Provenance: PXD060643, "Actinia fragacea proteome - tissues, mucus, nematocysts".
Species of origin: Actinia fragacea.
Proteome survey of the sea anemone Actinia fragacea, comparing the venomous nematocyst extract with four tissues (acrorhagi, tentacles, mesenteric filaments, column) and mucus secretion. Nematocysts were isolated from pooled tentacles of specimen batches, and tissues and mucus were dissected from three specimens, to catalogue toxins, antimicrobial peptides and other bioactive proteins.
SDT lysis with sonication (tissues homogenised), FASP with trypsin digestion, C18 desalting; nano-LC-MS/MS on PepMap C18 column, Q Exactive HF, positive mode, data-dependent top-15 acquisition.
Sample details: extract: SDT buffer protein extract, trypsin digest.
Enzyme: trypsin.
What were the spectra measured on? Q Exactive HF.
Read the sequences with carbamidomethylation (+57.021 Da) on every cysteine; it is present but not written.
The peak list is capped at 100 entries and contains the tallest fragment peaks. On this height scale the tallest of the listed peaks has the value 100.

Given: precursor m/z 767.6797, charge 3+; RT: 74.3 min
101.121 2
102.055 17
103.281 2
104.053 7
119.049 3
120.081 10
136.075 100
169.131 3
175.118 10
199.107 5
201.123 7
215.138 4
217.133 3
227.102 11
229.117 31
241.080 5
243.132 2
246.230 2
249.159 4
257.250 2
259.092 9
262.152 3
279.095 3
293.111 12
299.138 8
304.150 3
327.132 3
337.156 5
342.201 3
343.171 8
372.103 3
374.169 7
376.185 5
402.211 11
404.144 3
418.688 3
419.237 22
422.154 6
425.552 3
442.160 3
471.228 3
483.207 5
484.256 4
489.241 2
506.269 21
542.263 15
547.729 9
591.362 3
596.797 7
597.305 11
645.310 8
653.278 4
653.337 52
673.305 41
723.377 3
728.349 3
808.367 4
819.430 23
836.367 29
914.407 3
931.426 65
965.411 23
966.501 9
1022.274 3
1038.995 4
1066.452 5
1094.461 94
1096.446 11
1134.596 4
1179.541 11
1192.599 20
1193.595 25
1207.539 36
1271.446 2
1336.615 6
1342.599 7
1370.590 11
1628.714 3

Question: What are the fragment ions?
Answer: 136.075 (imm(Y)); 1094.461 (b9); 931.426 (y7); 653.337 (y5); 673.305 (b6); 1207.539 (b10); 836.367 (b7); 965.411 (b8); 419.237 (y3); 506.269 (y4); 102.055 (imm(E)); 542.263 (b5); 293.111 (int YE); 1370.590 (b11); 1179.541 (a10); 402.211 (y3-NH3); 175.118 (y1); 120.081 (imm(F)); 547.729 (b9²⁺); 259.092 (int EE); 645.310 (a6); 343.171 (b3); 299.138 (int YY-CO); 104.053 (imm(M)); 1342.599 (a11); 1336.615 (y10); 422.154 (int YEE); 483.207 (b8²⁺); 1066.452 (a9); 337.156 (b6²⁺); 241.080 (int EE-H2O); 215.138 (int EL-CO); 808.367 (a7); 327.132 (int YY); 1628.714 (y12); 418.688 (b7²⁺); 442.160 (int YYD); 279.095 (int YD); 471.228 (b4); 914.407 (y7-NH3); 404.144 (int YEE-H2O); 243.132 (int EL); 489.241 (y4-NH3)

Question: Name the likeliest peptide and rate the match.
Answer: RADQAMYEELYYDFSPFR
Confidence: near certain

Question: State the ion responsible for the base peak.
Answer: The ion observed at m/z 136.075 is imm(Y). It represents the immonium ion of tyrosine.

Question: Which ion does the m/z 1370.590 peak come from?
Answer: m/z 1370.590, ion b11, the first 11 residues (RADQAMYEELY), charge 1+.